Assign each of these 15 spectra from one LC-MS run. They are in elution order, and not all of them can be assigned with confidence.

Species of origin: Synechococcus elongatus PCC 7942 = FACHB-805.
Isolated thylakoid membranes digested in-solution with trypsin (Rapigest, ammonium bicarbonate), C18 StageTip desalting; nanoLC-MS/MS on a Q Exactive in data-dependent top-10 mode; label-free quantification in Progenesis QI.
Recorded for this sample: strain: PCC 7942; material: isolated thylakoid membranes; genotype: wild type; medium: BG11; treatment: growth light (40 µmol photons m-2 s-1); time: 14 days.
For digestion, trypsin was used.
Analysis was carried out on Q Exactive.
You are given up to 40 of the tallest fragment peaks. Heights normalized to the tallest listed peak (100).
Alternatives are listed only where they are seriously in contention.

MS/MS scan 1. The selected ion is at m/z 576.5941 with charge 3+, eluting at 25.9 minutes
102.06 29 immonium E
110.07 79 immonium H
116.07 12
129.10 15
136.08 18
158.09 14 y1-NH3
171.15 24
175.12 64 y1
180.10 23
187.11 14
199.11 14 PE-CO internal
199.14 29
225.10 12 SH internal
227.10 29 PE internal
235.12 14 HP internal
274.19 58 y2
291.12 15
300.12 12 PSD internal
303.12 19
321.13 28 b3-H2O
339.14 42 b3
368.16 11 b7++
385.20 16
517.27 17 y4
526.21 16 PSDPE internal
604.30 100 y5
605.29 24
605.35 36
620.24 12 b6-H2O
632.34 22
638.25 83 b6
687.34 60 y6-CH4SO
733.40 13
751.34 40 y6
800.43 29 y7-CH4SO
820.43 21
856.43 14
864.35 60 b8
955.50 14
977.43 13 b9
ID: NSHPSDPELM(+15.99)SNEVR (confidence 99%)
Modified residues: oxidation on M10 | Calculated monoisotopic mass: 1726.7581 Da | Share of listed intensity explained: 72%

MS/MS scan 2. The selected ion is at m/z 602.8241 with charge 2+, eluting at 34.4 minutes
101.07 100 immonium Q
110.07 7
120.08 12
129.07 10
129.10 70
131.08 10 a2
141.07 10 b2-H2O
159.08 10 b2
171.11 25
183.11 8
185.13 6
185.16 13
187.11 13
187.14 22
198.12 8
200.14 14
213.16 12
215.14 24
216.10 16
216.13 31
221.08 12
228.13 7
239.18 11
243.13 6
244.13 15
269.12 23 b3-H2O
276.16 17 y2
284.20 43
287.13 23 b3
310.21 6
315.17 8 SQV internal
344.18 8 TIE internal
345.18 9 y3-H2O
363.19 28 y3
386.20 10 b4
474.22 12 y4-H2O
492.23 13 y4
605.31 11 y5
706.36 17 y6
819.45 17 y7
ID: ASQVLTIESKE (confidence 99%)
Modified residues: none | Calculated monoisotopic mass: 1203.6347 Da | Share of listed intensity explained: 45%

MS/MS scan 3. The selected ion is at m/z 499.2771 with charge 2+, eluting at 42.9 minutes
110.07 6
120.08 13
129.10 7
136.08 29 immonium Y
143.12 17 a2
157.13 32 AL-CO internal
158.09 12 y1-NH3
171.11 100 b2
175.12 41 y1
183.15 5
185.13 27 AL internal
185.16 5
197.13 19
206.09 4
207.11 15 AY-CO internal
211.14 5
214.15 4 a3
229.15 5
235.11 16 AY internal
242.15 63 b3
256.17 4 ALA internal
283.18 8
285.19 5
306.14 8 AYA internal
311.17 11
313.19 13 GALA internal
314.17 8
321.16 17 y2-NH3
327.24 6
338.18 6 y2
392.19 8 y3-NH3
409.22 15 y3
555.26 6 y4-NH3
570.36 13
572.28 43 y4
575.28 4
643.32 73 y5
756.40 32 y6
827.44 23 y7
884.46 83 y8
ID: IGALAYAYR (confidence 99%)
Modified residues: none | Calculated monoisotopic mass: 996.5393 Da | Share of listed intensity explained: 84%

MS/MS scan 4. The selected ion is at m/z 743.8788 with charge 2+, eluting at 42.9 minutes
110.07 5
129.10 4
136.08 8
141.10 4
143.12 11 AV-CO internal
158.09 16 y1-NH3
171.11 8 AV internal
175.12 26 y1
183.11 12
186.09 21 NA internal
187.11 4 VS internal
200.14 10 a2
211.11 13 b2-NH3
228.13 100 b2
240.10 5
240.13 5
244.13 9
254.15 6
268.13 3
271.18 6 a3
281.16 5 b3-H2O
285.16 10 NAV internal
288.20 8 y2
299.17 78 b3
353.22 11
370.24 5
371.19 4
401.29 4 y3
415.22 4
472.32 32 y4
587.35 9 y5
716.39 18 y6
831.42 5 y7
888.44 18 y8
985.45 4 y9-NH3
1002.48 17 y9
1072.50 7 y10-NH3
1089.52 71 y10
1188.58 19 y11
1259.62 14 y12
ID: INAVSNGDEDALLR (confidence 99%)
Modified residues: none | Calculated monoisotopic mass: 1485.7423 Da | Share of listed intensity explained: 86%

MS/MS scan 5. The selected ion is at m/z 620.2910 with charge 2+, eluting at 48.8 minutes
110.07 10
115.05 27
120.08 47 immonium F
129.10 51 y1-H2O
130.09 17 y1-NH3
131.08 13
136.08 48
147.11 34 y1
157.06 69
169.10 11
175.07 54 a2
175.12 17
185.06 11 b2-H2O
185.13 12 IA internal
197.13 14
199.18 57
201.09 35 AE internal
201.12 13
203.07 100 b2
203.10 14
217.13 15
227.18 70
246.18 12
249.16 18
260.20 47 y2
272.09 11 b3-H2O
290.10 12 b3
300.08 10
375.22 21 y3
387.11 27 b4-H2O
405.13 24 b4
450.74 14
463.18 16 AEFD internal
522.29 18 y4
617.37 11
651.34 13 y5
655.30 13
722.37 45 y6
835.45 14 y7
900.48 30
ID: SDSDIAEFDLK (confidence 99%)
Modified residues: none | Calculated monoisotopic mass: 1238.5667 Da | Share of listed intensity explained: 56%

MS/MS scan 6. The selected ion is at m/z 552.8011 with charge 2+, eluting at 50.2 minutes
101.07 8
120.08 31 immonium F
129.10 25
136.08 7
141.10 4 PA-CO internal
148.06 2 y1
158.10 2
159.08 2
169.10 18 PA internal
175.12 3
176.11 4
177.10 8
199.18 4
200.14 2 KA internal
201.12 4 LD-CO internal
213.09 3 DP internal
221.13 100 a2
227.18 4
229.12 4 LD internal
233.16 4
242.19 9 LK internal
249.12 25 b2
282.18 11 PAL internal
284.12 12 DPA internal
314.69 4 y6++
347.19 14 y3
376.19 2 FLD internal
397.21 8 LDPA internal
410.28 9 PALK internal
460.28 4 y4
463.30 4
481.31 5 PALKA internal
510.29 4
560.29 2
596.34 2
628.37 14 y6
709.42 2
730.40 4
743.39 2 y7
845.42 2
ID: TFLDPALKAE (confidence 99%)
Modified residues: none | Calculated monoisotopic mass: 1103.5863 Da | Share of listed intensity explained: 76%

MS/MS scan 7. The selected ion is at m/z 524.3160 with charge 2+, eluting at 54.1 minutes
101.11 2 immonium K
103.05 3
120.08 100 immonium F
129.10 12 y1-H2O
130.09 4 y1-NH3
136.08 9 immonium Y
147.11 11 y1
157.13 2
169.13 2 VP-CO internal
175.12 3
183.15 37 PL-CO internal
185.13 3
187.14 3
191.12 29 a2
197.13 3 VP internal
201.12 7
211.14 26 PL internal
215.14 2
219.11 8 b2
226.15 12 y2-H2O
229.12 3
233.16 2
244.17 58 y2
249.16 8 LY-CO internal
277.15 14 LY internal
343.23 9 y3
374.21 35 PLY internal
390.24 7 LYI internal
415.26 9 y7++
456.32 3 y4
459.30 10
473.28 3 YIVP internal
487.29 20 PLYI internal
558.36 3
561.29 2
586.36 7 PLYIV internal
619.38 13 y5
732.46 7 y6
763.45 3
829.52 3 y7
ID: FAPLYIVPK (confidence 99%)
Modified residues: none | Calculated monoisotopic mass: 1046.6165 Da | Share of listed intensity explained: 91%

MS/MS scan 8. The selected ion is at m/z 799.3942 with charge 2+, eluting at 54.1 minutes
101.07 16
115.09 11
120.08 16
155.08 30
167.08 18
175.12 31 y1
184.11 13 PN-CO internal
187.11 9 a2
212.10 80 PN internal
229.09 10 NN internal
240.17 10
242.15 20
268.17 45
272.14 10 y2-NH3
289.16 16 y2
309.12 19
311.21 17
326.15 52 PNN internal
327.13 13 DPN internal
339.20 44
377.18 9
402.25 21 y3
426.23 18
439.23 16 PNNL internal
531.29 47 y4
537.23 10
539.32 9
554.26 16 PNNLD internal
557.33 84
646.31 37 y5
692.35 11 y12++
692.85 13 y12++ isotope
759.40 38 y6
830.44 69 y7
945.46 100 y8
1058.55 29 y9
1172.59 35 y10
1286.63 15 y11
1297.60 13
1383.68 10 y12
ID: VDPNNLDALDELNR (confidence 99%)
Modified residues: none | Calculated monoisotopic mass: 1596.7744 Da | Share of listed intensity explained: 64%

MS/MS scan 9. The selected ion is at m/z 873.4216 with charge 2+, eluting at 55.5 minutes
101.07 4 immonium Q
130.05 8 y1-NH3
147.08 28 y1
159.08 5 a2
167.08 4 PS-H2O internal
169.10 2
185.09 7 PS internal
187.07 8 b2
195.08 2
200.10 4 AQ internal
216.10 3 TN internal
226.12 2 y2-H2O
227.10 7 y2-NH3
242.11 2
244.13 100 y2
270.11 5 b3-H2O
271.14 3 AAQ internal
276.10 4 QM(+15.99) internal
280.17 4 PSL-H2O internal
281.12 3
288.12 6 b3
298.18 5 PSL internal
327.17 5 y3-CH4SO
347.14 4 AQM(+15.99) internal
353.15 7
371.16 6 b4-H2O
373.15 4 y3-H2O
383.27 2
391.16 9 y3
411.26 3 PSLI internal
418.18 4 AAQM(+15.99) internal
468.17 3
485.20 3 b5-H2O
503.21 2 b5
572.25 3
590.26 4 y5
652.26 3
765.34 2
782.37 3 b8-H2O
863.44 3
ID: DATTNPSLITAAAQM(+15.99)PQ (confidence 90%)
Modified residues: oxidation on M15 | Calculated monoisotopic mass: 1744.8302 Da | Share of listed intensity explained: 89%

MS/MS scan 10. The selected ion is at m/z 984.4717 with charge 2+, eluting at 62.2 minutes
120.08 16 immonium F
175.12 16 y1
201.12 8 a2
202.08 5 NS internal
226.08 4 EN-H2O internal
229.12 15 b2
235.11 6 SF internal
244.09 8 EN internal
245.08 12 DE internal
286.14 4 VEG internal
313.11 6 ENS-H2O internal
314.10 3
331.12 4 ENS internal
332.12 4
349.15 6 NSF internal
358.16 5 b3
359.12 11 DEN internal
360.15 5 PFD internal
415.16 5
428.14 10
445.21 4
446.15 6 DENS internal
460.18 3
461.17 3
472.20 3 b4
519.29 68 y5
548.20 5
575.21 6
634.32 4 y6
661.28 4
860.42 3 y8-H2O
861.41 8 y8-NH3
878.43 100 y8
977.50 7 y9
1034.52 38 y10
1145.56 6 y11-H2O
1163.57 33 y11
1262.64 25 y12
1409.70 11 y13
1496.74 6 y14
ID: IDENSFVEGVPFDGSSIR (confidence 99%)
Modified residues: none | Calculated monoisotopic mass: 1966.9272 Da | Share of listed intensity explained: 90%

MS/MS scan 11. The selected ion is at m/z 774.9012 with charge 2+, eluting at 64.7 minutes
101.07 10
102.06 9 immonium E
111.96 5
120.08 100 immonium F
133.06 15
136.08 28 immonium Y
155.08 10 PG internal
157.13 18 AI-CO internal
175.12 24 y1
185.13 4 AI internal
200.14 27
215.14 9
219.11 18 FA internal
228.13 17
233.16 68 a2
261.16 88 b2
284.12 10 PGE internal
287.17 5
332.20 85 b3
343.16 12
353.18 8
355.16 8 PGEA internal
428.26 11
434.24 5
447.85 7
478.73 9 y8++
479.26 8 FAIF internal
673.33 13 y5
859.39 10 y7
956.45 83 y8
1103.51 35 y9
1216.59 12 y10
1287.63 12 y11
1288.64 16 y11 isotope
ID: IFAIFPGEATYYR picked at isotope +1 (confidence 99%)
Modified residues: none | Calculated monoisotopic mass: 1546.7820 Da | Share of listed intensity explained: 84%

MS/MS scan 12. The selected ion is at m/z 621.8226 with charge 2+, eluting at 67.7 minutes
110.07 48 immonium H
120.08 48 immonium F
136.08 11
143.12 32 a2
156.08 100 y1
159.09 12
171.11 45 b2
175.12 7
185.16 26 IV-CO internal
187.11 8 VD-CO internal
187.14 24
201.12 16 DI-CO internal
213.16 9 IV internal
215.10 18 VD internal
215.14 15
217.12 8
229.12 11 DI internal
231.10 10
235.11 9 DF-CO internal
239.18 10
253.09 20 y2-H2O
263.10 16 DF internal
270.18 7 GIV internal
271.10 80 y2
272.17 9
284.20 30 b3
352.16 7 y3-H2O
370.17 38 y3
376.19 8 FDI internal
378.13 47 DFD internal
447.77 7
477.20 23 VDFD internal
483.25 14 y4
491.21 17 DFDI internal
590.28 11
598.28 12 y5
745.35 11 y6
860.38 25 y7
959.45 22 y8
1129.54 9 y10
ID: IGIVDFDIVDH (confidence 99%)
Modified residues: none | Calculated monoisotopic mass: 1241.6292 Da | Share of listed intensity explained: 86%

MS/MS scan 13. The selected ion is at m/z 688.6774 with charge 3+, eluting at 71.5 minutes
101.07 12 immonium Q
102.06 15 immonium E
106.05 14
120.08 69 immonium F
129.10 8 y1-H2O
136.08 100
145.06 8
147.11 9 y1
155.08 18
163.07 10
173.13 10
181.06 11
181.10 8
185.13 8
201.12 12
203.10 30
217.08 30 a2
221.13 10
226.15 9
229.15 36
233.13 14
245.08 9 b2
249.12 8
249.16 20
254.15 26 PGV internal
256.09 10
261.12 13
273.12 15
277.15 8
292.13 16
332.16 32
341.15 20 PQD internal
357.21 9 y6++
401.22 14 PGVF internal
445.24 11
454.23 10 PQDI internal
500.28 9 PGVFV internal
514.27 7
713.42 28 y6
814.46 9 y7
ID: DEPGVFVTFEETPQDIIK (confidence 60%); else something else (confidence 40%)

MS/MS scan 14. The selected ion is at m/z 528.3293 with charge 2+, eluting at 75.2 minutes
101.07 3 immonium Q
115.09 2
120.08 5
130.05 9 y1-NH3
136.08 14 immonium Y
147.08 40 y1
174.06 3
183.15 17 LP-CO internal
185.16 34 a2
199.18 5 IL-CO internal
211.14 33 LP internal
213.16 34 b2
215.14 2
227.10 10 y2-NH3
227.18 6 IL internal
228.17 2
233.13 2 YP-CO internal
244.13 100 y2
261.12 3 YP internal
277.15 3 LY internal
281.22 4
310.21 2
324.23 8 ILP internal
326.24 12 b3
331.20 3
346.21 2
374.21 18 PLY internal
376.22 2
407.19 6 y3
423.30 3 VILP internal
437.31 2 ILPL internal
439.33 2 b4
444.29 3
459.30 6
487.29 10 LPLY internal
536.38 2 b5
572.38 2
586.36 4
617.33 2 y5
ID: LVILPLYPQ (confidence 99%)
Modified residues: none | Calculated monoisotopic mass: 1054.6427 Da | Share of listed intensity explained: 90%

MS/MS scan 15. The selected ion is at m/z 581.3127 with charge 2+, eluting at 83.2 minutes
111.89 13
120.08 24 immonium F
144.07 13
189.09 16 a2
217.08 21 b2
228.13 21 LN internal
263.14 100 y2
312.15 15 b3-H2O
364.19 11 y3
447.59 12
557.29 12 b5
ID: DTLNLLQTPF (confidence 90%)
Modified residues: none | Calculated monoisotopic mass: 1160.6077 Da | Share of listed intensity explained: 85%